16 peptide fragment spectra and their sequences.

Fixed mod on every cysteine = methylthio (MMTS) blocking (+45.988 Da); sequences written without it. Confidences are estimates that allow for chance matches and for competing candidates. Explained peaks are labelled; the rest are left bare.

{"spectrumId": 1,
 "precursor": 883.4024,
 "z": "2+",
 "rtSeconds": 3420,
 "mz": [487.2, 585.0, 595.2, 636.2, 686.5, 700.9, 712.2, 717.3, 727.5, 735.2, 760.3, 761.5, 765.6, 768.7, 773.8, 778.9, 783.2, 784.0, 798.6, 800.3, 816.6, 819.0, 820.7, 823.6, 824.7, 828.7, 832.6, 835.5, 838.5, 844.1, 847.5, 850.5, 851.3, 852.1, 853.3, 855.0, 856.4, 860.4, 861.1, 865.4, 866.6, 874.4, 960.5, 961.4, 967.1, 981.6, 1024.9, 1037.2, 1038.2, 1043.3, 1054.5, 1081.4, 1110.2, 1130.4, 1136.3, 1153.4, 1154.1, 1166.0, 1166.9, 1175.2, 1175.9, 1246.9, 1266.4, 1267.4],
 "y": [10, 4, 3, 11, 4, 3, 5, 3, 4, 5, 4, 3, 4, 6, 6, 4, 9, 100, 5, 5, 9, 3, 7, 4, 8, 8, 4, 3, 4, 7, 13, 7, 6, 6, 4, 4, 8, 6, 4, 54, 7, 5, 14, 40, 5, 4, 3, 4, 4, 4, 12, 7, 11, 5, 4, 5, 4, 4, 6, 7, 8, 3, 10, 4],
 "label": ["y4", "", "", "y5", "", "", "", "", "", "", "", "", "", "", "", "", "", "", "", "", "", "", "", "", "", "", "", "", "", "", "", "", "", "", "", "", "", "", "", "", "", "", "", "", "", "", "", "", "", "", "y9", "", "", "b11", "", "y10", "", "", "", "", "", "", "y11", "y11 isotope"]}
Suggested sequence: ESVAIIVSDESCPNEK
Reliability: very likely
Other possibilities: -
Formula: C72H120N18O29S2 | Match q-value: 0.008 | Neutral mass: 1764.790 Da | Order not fixed by the main ion series: E1-I5, S8-S11, P13-K16

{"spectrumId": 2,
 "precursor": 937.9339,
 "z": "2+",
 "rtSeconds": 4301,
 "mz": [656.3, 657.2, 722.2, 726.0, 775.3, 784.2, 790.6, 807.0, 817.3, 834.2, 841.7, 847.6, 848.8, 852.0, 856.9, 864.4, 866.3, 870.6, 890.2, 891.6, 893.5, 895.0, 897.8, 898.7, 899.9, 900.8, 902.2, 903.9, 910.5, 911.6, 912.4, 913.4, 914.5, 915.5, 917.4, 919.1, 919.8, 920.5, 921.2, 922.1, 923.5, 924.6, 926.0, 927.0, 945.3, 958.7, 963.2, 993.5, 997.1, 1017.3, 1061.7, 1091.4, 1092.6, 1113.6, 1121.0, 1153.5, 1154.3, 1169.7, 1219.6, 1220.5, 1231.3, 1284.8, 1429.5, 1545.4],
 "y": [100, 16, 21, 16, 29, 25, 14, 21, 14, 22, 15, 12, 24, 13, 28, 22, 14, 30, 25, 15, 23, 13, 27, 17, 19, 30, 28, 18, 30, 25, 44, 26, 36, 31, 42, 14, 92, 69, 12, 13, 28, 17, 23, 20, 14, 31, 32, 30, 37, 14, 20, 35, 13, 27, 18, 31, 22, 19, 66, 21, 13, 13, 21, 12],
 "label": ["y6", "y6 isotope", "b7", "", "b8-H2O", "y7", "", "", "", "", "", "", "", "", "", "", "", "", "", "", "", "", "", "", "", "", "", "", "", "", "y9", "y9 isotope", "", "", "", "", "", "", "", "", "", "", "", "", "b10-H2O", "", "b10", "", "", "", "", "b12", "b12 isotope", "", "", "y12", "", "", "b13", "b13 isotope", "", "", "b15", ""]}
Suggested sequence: CDSALGEAGLGAQPIDAQI
Reliability: very likely
Other possibilities: -
Formula: C77H127N21O29S2 | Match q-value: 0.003 | Neutral mass: 1873.853 Da | Order not fixed by the main ion series: C1-E7, A8-L10, G11-A12, P14-I15, D16-I19

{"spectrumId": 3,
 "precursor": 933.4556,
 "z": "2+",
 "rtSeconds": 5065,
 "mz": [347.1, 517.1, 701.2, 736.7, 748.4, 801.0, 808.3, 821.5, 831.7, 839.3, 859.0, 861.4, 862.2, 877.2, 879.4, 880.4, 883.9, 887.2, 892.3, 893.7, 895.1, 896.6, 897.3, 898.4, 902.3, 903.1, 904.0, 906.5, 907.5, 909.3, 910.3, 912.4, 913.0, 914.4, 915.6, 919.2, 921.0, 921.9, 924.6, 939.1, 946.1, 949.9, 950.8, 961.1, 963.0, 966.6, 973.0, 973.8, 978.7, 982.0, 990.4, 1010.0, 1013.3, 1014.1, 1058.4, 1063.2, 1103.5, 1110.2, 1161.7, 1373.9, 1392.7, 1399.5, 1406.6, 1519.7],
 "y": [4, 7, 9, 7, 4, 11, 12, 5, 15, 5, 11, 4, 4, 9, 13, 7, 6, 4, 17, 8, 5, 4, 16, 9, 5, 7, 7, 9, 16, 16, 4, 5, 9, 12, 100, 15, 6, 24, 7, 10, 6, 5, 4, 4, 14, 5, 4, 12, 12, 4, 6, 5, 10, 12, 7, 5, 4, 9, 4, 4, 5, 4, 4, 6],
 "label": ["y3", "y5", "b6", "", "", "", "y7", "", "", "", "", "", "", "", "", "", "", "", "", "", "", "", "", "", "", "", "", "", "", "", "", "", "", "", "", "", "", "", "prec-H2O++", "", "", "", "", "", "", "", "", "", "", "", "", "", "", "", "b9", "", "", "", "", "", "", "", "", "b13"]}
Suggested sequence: (pyro)-QGYQQLDEIYQGLTAR
Reliability: very likely
Other possibilities: -
Formula: C82H124N22O28 | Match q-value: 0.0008 | Neutral mass: 1864.897 Da | Order not fixed by the main ion series: Q1-L6, D7-I9, Y10-Q11, G12-L13, T14-R16

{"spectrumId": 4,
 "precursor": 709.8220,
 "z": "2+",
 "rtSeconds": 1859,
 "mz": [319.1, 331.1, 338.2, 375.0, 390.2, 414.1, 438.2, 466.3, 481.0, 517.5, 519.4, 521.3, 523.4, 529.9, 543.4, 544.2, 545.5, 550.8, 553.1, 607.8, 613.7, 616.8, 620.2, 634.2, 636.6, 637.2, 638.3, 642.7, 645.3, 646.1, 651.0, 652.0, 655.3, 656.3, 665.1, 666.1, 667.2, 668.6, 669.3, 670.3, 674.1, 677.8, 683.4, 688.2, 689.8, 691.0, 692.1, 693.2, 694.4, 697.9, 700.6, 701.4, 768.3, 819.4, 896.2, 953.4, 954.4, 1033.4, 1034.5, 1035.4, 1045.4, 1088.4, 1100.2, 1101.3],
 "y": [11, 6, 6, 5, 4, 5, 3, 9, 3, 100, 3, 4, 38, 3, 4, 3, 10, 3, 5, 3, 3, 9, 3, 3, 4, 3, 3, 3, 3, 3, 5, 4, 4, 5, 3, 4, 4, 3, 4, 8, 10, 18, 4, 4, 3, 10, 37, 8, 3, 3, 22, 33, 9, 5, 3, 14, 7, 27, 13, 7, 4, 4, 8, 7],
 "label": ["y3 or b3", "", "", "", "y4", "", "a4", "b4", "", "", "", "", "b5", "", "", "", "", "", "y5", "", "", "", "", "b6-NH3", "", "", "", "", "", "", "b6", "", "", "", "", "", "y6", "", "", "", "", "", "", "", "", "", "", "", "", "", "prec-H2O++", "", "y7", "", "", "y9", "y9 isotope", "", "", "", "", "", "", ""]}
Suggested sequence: M(ox)GNFGQTNYAATK
Reliability: near certain
Other possibilities: -
Formula: C60H91N17O21S | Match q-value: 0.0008 | Neutral mass: 1417.629 Da | Order not fixed by the main ion series: M1-F4, A10-K13

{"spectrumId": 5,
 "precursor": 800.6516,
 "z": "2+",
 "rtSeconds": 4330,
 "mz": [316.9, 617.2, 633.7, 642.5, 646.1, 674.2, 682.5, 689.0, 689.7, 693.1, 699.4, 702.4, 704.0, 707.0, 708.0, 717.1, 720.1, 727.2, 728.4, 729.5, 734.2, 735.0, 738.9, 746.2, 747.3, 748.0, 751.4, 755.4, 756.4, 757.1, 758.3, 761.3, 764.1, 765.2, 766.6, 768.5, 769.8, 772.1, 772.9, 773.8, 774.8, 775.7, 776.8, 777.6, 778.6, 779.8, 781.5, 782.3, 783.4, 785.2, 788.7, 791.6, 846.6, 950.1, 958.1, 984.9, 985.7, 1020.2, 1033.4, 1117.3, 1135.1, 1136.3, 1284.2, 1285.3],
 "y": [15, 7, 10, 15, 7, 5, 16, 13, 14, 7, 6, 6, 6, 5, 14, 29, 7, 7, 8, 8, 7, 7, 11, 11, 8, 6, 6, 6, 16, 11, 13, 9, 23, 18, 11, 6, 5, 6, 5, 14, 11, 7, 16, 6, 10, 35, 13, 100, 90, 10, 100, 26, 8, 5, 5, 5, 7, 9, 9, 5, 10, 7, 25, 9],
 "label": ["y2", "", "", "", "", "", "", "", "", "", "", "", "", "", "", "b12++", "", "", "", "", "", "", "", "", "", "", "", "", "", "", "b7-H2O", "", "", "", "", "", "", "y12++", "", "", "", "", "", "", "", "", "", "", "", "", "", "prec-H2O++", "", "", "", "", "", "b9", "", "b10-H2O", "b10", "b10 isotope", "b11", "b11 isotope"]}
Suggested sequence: GPACCDHEDDCCC
Reliability: very likely
Other possibilities: -
Formula: C53H81N15O22S10 | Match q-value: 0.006 | Neutral mass: 1599.289 Da | Order not fixed by the main ion series: P2-D9

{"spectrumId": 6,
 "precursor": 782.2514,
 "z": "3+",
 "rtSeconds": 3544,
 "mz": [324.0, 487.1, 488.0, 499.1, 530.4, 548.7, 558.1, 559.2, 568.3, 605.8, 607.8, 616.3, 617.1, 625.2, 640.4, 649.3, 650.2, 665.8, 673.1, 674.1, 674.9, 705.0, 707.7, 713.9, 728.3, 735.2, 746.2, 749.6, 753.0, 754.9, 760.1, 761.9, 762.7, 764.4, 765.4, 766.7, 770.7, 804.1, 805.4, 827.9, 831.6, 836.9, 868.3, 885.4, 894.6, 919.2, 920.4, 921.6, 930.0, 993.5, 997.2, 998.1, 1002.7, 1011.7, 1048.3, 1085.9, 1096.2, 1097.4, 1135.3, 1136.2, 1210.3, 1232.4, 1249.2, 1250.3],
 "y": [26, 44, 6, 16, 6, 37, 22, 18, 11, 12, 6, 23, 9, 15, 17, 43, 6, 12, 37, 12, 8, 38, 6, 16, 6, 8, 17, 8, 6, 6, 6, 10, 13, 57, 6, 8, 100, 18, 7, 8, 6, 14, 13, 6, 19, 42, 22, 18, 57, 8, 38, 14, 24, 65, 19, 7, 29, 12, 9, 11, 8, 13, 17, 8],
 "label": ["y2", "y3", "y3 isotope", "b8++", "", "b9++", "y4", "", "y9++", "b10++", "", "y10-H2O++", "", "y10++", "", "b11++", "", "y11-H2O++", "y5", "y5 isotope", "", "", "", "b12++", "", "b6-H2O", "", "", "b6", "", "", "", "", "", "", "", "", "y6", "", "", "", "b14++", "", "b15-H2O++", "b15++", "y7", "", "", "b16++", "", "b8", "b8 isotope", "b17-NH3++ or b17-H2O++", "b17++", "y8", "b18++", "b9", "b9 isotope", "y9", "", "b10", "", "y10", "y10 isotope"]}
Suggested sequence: HCECSTDEVNSEDMDAYCR
Reliability: near certain
Other possibilities: -
Formula: C87H133N25O37S7 | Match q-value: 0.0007 | Neutral mass: 2343.732 Da | Order not fixed by the main ion series: H1-T6, D7-E8

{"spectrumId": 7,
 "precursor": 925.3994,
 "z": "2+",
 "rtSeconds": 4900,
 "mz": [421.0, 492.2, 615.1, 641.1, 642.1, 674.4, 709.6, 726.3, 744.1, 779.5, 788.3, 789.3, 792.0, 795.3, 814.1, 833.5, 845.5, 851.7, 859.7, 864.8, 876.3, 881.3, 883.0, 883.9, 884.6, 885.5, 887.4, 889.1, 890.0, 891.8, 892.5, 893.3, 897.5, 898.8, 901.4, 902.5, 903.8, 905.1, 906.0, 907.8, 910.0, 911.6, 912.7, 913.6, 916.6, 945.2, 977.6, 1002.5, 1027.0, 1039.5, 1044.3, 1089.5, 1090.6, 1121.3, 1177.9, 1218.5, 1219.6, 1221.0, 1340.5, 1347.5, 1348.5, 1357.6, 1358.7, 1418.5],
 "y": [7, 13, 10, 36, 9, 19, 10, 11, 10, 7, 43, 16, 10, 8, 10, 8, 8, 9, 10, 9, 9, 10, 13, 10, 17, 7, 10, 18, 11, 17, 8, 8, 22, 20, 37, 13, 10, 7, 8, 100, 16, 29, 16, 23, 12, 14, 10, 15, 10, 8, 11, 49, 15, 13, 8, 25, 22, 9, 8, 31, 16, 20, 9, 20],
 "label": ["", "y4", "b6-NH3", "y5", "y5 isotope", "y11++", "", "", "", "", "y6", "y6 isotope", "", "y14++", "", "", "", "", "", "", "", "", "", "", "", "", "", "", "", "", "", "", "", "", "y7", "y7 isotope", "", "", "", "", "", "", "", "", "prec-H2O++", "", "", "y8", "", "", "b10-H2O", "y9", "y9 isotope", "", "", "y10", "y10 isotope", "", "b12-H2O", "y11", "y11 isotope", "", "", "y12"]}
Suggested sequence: MEGNAEESTLFCFAVR
Reliability: near certain
Other possibilities: -
Formula: C78H120N20O26S3 | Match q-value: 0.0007 | Neutral mass: 1848.784 Da | Order not fixed by the main ion series: M1-E2, G3-N4, F13-R16

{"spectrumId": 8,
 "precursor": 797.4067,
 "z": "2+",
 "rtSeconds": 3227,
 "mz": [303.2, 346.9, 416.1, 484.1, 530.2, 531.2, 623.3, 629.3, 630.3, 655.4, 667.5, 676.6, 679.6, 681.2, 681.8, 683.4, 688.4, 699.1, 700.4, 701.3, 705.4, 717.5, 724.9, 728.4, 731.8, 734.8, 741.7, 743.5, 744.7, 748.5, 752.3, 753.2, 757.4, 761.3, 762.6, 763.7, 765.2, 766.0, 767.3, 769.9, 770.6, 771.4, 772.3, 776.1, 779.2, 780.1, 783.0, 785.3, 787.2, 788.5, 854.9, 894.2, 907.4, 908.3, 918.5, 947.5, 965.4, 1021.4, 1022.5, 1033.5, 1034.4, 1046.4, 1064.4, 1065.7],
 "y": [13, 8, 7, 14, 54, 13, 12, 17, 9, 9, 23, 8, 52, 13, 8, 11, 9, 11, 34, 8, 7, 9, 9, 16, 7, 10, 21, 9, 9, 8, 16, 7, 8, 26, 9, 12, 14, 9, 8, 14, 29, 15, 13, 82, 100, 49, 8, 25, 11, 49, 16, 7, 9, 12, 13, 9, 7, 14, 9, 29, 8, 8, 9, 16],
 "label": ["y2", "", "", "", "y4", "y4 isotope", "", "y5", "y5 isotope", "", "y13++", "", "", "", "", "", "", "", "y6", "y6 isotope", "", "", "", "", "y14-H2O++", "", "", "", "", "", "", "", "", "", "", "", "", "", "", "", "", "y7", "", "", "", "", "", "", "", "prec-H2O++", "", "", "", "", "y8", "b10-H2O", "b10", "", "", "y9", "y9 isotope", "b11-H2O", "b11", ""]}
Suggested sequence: LFGGSVDM(ox)AAVNIQR
Reliability: near certain
Other possibilities: -
Formula: C68H112N20O22S | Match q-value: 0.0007 | Neutral mass: 1592.799 Da | Order not fixed by the main ion series: L1-F2, G3-V6, N12-I13, Q14-R15

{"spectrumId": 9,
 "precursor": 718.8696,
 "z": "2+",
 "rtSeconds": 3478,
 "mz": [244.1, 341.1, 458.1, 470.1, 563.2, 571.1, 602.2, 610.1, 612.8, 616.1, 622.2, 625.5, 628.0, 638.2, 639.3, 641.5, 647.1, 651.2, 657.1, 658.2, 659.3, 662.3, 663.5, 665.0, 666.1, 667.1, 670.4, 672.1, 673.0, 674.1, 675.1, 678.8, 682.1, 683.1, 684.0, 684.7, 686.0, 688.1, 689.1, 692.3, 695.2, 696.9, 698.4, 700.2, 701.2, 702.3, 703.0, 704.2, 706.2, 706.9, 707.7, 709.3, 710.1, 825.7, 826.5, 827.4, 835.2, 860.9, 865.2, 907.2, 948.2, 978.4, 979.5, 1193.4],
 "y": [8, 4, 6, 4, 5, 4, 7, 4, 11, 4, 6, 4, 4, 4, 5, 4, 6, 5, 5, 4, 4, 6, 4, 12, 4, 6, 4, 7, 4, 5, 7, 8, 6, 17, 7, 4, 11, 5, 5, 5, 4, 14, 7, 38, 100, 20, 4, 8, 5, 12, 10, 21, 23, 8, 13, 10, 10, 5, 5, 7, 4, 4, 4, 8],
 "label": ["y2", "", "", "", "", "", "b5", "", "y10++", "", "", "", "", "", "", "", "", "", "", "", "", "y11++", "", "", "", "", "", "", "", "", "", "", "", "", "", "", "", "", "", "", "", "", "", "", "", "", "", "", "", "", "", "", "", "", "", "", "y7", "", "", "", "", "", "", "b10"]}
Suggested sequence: IVM(ox)ELYDDVVPK
Reliability: very likely
Other possibilities: -
Formula: C65H105N13O21S | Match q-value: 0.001 | Neutral mass: 1435.725 Da | Order not fixed by the main ion series: M3-L5, Y6-V10, P11-K12

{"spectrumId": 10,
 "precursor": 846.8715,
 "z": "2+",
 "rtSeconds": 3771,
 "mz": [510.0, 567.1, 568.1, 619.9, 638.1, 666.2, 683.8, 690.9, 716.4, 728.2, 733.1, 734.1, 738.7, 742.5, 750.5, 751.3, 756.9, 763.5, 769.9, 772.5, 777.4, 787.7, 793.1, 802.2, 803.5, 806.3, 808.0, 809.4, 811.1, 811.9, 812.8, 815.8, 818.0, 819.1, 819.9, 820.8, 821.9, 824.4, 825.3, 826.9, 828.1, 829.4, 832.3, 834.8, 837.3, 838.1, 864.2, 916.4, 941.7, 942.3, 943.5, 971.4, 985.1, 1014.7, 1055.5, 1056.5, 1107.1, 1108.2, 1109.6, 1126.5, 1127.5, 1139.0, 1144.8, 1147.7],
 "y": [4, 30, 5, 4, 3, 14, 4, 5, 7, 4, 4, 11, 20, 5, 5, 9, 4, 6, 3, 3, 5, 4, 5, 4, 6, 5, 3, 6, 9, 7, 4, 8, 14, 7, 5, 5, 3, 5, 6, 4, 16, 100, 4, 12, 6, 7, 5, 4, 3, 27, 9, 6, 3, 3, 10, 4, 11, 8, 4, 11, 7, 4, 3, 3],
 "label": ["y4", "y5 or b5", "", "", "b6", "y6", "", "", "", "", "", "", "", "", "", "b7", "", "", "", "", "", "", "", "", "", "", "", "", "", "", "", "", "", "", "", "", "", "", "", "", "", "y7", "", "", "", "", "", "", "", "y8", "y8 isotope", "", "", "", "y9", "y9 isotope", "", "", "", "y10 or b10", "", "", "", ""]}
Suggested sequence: YSNSDAIIYVGCGER
Reliability: near certain
Other possibilities: -
Formula: C71H109N19O25S2 | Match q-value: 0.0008 | Neutral mass: 1691.728 Da | Order not fixed by the main ion series: Y1-A6, V10-G11, C12-R15

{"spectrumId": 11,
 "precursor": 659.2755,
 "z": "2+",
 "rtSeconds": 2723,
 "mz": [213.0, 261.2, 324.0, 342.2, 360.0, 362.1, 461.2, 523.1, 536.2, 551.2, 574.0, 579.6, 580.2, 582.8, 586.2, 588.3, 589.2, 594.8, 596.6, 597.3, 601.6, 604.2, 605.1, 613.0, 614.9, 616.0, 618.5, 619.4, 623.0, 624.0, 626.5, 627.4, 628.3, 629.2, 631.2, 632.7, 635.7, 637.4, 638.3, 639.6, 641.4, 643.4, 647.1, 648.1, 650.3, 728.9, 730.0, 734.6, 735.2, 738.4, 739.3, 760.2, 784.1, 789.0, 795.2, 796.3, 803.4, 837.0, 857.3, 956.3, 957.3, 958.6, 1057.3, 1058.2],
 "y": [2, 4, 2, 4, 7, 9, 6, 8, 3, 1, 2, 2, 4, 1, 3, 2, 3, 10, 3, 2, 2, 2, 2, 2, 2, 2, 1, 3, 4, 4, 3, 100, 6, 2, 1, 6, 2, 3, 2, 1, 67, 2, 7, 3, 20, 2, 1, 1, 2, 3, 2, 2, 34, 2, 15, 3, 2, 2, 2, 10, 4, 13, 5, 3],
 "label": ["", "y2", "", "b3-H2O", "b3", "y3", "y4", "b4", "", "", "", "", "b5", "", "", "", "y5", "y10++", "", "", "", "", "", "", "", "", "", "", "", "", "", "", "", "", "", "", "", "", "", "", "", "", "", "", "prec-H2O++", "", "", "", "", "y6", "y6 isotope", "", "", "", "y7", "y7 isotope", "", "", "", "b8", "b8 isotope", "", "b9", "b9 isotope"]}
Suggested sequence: (ac)-STEYGCQVTNK
Reliability: near certain
Other possibilities: -
Formula: C53H84N14O21S2 | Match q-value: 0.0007 | Neutral mass: 1316.536 Da | Order not fixed by the main ion series: T2-E3, N10-K11

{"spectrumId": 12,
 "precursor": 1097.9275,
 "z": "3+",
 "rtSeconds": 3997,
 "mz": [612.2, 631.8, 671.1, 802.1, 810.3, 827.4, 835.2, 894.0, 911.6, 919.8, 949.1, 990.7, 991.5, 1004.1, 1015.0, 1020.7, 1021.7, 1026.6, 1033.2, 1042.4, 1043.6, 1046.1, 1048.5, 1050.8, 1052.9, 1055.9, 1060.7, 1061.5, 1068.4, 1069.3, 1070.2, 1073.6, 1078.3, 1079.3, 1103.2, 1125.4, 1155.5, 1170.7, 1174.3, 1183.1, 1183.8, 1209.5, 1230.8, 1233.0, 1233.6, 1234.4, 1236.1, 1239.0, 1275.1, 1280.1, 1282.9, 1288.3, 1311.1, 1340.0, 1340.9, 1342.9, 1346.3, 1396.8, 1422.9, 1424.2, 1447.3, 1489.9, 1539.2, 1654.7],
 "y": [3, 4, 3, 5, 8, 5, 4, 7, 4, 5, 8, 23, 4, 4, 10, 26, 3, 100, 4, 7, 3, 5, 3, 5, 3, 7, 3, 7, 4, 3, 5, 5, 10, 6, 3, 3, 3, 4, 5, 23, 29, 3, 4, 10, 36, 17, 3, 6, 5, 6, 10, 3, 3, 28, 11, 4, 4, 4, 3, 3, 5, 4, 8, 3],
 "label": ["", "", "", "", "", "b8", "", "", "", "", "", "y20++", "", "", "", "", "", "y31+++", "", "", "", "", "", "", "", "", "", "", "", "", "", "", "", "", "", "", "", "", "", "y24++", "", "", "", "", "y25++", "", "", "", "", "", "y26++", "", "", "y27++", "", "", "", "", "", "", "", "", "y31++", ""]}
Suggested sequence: TNPSTLNVTPEGTPPRPVATPPLLSVAPGSPAR
Reliability: very likely
Other possibilities: -
Formula: C145H239N41O46 | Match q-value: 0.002 | Neutral mass: 3290.761 Da | Order not fixed by the main ion series: T1-N2, P3-L6, P10-T13, P14-R33

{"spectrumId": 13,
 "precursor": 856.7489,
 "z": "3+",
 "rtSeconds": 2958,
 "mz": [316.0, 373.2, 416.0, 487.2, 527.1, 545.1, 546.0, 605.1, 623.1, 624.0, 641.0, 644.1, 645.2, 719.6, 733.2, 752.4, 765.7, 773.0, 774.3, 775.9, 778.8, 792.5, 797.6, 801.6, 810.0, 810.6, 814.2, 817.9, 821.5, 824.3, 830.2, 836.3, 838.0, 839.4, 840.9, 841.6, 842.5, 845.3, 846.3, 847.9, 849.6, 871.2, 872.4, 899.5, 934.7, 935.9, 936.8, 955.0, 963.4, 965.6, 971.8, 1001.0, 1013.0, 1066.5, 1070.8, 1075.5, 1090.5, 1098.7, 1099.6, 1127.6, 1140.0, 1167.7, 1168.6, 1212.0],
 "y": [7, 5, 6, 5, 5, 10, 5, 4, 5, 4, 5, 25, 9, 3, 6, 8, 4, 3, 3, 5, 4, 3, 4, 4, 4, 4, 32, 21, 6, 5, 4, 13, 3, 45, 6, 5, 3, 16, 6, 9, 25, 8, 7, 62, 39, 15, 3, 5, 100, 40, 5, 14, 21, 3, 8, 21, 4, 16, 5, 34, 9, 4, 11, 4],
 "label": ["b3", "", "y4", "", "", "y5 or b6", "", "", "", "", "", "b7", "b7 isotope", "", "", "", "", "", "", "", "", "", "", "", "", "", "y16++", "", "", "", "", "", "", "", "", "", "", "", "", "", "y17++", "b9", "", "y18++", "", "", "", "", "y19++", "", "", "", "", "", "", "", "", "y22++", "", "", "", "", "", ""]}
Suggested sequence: (ac)-SDAGGDVQVAPAAVAQGPM(ox)DKEGALR
Reliability: very likely
Other possibilities: -
Formula: C106H174N32O40S | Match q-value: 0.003 | Neutral mass: 2567.225 Da | Order not fixed by the main ion series: S1-A3, G5-V7, P11-E22, G23-R26

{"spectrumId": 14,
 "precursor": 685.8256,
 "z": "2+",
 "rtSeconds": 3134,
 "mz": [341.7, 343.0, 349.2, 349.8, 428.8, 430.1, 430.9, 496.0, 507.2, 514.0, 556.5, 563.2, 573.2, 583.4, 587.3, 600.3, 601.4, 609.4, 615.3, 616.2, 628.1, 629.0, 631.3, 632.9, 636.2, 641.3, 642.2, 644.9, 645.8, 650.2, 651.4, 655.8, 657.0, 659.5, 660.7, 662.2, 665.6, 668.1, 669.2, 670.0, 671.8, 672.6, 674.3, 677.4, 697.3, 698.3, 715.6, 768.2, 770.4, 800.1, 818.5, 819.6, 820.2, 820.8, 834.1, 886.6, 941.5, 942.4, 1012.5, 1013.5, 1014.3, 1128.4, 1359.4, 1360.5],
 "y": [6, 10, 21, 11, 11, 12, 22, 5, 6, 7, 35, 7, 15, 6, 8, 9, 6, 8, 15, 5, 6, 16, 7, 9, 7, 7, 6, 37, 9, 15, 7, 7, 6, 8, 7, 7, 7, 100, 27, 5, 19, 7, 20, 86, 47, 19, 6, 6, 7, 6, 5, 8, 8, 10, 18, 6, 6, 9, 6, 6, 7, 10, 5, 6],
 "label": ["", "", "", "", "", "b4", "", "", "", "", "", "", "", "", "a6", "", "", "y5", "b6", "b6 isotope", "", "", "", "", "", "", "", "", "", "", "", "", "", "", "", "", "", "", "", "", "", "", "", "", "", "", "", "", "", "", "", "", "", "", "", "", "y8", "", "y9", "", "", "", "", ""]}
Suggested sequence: DKDAGQFICTVK
Reliability: near certain
Other possibilities: -
Formula: C58H95N15O19S2 | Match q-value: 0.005 | Neutral mass: 1369.637 Da | Order not fixed by the main ion series: D1-D3, G5-Q6, I8-K12

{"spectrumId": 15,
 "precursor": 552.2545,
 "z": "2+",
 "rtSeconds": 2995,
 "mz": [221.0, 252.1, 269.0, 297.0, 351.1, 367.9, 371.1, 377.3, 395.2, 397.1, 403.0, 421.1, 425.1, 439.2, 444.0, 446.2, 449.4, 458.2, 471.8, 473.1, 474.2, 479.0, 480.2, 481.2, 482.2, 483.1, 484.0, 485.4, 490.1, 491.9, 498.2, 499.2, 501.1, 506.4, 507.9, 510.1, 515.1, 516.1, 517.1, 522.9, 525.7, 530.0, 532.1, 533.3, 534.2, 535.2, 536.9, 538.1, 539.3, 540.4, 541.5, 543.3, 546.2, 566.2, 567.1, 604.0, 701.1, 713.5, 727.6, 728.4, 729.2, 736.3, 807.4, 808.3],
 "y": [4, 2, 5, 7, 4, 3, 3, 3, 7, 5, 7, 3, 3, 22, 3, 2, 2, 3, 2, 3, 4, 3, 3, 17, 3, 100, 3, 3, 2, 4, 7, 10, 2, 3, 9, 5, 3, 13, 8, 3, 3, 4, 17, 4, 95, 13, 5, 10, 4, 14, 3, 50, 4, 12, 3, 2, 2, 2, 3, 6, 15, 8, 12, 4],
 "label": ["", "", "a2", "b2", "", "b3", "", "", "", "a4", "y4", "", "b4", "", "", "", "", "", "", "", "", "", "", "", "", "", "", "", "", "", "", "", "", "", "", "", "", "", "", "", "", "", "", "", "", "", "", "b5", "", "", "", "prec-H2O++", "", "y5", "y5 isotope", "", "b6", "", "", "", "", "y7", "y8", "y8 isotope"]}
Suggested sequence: CFAGIYAQGK
Reliability: very likely
Other possibilities: -
Formula: C49H74N12O13S2 | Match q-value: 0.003 | Neutral mass: 1102.494 Da | Order not fixed by the main ion series: C1-F2, A7-K10

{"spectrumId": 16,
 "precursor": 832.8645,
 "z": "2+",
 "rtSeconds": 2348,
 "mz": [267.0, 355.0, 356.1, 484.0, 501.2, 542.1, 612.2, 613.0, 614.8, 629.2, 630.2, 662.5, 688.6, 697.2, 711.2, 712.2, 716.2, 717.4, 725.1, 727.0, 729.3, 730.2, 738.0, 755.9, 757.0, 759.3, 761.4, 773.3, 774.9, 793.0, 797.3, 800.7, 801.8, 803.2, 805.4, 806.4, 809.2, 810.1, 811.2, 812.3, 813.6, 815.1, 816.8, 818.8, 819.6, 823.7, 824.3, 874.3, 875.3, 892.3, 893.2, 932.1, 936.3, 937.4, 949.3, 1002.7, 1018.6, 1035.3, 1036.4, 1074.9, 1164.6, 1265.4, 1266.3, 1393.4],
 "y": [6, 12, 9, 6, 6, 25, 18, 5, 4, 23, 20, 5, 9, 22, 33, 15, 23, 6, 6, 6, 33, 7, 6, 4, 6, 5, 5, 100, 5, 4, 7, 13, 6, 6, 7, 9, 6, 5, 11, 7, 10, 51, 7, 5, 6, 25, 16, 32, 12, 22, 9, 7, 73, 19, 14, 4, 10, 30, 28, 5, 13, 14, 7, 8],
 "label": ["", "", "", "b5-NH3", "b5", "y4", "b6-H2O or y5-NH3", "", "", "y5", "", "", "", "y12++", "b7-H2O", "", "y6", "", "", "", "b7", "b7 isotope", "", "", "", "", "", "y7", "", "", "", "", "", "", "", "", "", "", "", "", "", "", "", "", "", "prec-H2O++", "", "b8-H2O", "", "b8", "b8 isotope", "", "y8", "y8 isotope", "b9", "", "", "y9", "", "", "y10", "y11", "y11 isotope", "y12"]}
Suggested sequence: DGVQTEVYGSSGM(ox)YR
Reliability: near certain
Other possibilities: -
Formula: C69H105N19O27S | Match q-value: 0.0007 | Neutral mass: 1663.714 Da | Order not fixed by the main ion series: D1-V3, G12-R15

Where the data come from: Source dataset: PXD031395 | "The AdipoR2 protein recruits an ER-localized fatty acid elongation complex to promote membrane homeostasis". The study's record names Caenorhabditis elegans and Homo sapiens. The sample: material: whole worms; genotype: HA::PAQR-2 (endogenous tag); extract: anti-HA immunoprecipitate; method: Orbitrap Fusion, CID ion trap. Protease: trypsin. MS2 fragmentation method: CID. Fragment tolerance: 0.5 m/z.